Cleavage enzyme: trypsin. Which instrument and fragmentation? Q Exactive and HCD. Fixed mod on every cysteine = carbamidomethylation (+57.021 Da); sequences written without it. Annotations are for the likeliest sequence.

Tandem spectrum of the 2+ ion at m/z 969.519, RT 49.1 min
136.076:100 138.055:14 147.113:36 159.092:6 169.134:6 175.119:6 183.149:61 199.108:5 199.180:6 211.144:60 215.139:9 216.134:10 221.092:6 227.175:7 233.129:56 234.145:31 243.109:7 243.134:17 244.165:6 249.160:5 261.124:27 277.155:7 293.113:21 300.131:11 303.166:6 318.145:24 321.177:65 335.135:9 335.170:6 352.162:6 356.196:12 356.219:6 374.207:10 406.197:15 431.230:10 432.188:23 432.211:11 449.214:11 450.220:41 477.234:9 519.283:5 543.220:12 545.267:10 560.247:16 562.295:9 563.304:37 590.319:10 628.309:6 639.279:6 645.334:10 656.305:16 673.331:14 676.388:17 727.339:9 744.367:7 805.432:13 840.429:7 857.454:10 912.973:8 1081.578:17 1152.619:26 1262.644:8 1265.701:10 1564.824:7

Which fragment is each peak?
136.076 immonium Y | 147.113 y1 | 183.149 a2 | 199.180 IL-CO internal | 211.144 b2 | 215.139 Q[Deamidated]I-CO internal | 216.134 y2-H2O | 221.092 YG internal | 227.175 IL internal | 233.129 PY-CO internal | 234.145 y2 | 243.109 NQ internal | 243.134 Q[Deamidated]I internal | 249.160 LY-CO internal | 261.124 PY internal | 277.155 LY internal | 293.113 YQ[Deamidated] internal | 300.131 GNQ internal | 303.166 y3-H2O | 318.145 PYG internal | 321.177 y3 | 335.135 YGN internal | 356.196 b3-H2O | 356.219 Q[Deamidated]IL internal | 374.207 b3 | 406.197 LYQ[Deamidated] internal | 431.230 b4 | 432.188 PYGN internal | 432.211 y4-H2O | 450.220 y4 | 477.234 ALYQ[Deamidated] internal | 519.283 LYQ[Deamidated]I internal | 545.267 b5 | 560.247 PYGNQ internal | 563.304 y5 | 645.334 a6 | 656.305 b6-NH3 | 673.331 b6 | 676.388 y6 | 805.432 y7 | 840.429 b8-NH3 | 857.454 b8 | 912.973 y16++ | 1081.578 y9 | 1152.619 y10 | 1262.644 b11 | 1265.701 y11 | 1564.824 y14

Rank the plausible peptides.
LPYGNQLALYQ[Deamidated]ILESSK
Conf.: very strong, 99%

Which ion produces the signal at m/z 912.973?
For m/z 912.973, the assignment is y16++: the last 16 residues (PYGNQLALYQILESSK), charge 2+.